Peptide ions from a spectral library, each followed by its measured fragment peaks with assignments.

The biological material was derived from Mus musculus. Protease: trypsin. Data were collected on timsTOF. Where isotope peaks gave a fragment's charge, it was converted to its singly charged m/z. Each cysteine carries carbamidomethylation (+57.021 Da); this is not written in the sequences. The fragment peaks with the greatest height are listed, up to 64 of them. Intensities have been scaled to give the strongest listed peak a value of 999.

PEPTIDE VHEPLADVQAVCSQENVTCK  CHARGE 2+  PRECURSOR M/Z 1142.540
166.061 108
168.066 57
175.118 30
186.074 35
201.122 35 internal-VT
204.087 138
209.138 47 a2
220.108 109
237.134 576 b2
262.084 31 internal-TC
267.109 77 internal-HE
295.102 28
307.142 111 y2
312.045 51
330.057 27
348.167 66 b3-18
366.177 999 b3
392.153 29
397.209 68 internal-PLAD
408.190 199 y3
430.225 32
496.266 48
507.253 50 y4
508.235 45
576.307 48 b5
621.302 91 y5
624.327 46
647.348 91 b6
695.366 25
750.334 37 y6
762.374 92 b7
855.432 41
861.454 112 b8
950.473 29
959.956 55 y17^2+
960.442 41
965.437 88 y8
989.505 86 b9
1060.544 79 b10
1073.968 56
1092.983 46 y19^2+
1124.522 38
1125.460 255 y9
1159.613 101 b11
1224.528 149 y10
1228.669 123
1295.563 148 y11
1404.721 53
1405.677 45
1406.614 65 y12-17
1423.620 147 y12
1522.696 103 y13
1523.667 36
1637.723 106 y14
1638.704 49
1708.778 52 y15
1709.733 38
1876.853 29 b17
1900.836 45
1918.896 652 y17
2029.896 29 y18-18
2047.946 76 y18
2266.020 57
2283.085 678
Conf.: 99%

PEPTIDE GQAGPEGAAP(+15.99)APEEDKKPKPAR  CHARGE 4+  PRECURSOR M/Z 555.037
155.081 64 internal-GP
157.097 100 internal-AP(+15.99)-28
159.113 43
169.061 115 b2-17
172.108 56 y3^2+
173.129 38
175.119 69 y1
185.092 98 internal-AP(+15.99)
186.087 227 b2
186.124 23
187.108 24
199.108 70 internal-PE-28
200.102 36 internal-QA
201.124 34
204.135 23
212.103 24
226.119 29 internal-AGP
227.102 116 internal-PE
257.124 48 b3
269.125 23
284.124 116 internal-GPE
297.120 25 b4-17
343.209 70 y3
355.161 57 internal-AGPE
356.150 27
394.173 27 b5-17
426.198 33 internal-PEGAA
441.242 35
465.209 34
471.171 76 internal-PEED
483.219 34
493.601 37 y13^3+
517.291 23
534.812 28 y9^2+
568.357 308 y5
597.265 35 b7
599.836 26
650.292 30 b8-18
651.281 28
668.296 33 b8
696.449 71 y6
727.362 47 internal-PEEDKK
739.338 23 b9
824.546 64 y7
824.561 44
910.376 28
979.472 27
1003.461 45
1068.616 23 y9
1089.516 34
1276.695 32 y11-18
1294.712 999 y11
1345.612 35
1365.750 75 y12
1376.754 35
1478.798 688 y13
1501.806 64
1546.871 195
1549.833 183 y14
1620.877 37 y15
1662.844 204
1677.894 174 y16
1806.935 52 y17
1903.990 92 y18
Conf.: 90%